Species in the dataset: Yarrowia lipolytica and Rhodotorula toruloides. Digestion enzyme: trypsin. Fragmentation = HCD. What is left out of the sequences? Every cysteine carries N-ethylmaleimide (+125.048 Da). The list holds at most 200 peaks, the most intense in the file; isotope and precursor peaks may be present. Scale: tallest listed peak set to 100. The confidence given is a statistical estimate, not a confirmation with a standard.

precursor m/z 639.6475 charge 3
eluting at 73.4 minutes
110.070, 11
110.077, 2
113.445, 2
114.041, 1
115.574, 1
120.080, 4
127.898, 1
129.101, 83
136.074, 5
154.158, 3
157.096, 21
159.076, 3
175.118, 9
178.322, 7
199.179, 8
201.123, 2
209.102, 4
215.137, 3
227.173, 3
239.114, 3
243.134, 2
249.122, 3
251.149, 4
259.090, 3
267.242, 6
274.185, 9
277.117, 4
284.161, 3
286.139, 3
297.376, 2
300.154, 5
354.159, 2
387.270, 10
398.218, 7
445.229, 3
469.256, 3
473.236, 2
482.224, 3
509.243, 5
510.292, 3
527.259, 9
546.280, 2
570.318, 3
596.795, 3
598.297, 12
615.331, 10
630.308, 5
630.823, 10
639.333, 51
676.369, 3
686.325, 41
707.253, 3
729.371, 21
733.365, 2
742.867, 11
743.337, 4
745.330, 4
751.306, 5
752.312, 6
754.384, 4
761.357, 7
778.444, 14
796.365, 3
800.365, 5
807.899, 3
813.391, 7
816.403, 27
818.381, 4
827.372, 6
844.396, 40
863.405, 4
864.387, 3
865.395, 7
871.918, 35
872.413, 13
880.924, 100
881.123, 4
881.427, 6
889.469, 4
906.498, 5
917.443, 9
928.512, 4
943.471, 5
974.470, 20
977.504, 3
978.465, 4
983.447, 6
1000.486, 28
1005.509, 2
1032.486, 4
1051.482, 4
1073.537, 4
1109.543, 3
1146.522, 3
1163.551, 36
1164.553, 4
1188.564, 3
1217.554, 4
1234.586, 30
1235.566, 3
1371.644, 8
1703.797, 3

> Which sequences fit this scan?
1. GVEFIHAYGVDNCLVR (confidence 0.99)

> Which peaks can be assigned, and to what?
175.12 [y1], 274.19 [y2], 387.27 [y3], 615.33 [y4], 729.37 [y5], 844.40 [y6], 943.47 [y7], 1000.49 [y8], 1163.55 [y9], 1234.59 [y10], 1371.64 [y11], 686.33 [y11^2+], 742.87 [y12^2+], 816.40 [y13^2+], 880.92 [y14^2+], 157.10 [b2], 286.14 [b3], 754.38 [b7], 917.44 [b8], 974.47 [b9], 1073.54 [b10], 1188.56 [b11], 871.92 [b15^2+], 598.30 [y4-17], 827.37 [y6-17], 983.45 [y8-17], 1146.52 [y9-17], 1217.55 [y10-17], 863.41 [b15-17^2+], 129.10 [a2], 209.10 [HA internal], 249.12 [EF-28 internal], 251.15 [IH internal], 277.12 [EF internal], 398.22 [FIH internal], 469.26 [FIHA internal], 527.26 [EFIH internal], 110.07 [imm. H], 120.08 [imm. F], 136.07 [imm. Y], 872.41 [b15^2+ isotope], 881.43 [y14^2+ isotope], 1164.55 [y9 isotope]

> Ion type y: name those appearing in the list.
y1, y2, y3, y4, y5, y6, y7, y8, y9, y10, y11, y12, y13 and y14.

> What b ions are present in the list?
b2, b3, b7, b8, b9, b10, b11 and b15.